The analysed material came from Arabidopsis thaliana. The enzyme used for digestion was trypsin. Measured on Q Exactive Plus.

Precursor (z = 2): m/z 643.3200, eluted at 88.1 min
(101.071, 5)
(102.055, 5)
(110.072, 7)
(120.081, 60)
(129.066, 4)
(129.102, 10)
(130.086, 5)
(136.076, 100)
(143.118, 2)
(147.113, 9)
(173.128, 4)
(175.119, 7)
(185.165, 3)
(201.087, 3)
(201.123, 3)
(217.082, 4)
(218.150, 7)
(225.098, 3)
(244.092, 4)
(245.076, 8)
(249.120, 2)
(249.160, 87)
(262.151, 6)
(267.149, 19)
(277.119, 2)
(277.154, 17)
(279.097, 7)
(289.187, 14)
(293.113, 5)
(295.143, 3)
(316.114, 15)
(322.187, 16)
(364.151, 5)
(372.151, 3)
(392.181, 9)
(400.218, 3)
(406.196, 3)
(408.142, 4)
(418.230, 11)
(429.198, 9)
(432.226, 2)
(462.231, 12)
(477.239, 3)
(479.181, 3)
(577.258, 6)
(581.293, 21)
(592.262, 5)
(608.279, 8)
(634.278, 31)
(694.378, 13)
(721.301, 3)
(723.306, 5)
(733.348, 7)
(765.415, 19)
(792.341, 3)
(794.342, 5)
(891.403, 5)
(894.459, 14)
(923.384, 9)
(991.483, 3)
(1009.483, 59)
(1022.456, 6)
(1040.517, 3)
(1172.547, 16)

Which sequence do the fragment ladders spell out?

For precursor m/z 643.3200 and charge 2+: neutral mass 1284.625 Da.

The y ions, taken from the C-terminus, build up from water plus a proton (19.018):
y1 147.113: +128.095 = K
y2 218.150: +71.037 = A
y3 289.187: +71.037 = A
y4 418.230: +129.043 = E
y5 581.293: +163.063 = Y
y6 694.378: +113.085 = L/I
y7 765.415: +71.037 = A
y8 894.459: +129.044 = E
y9 1009.483: +115.024 = D
y10 1172.547: +163.064 = Y
Beyond the last y ion, up to the whole peptide (MH+): 113.09 = L/I

Reading from the N-terminal end, the b series starts at a proton (1.007):
b2 277.154: +276.147 = possibly L/I + Y (order not shown)
b3 392.181: +115.027 = D
b5 592.262: +200.081 = possibly A + E, or C + P (order not shown)

So the match is LYDEALYEAAK, and its mass works out to 1284.624 Da. Note that the steps do not separate L from I.

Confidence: very high
Matched peaks: 102.055 = imm. E, 129.102 = y1-H2O, 130.086 = y1-NH3, 136.076 = imm. Y, 147.113 = y1, 201.087 = internal EA, 201.123 = y2-NH3, 217.082 = internal DE-CO, 218.150 = y2, 245.076 = internal DE, 249.160 = a2, 277.154 = b2, 279.097 = internal YD, 289.187 = y3, 293.113 = internal YE, 316.114 = internal DEA, 364.151 = internal YEA, 392.181 = b3, 400.218 = y4-H2O, 406.196 = internal LYE, 408.142 = internal YDE, 418.230 = y4, 429.198 = internal DEAL, 479.181 = internal YDEA, 581.293 = y5, 592.262 = b5, 694.378 = y6, 765.415 = y7, 894.459 = y8, 1009.483 = y9, 1172.547 = y10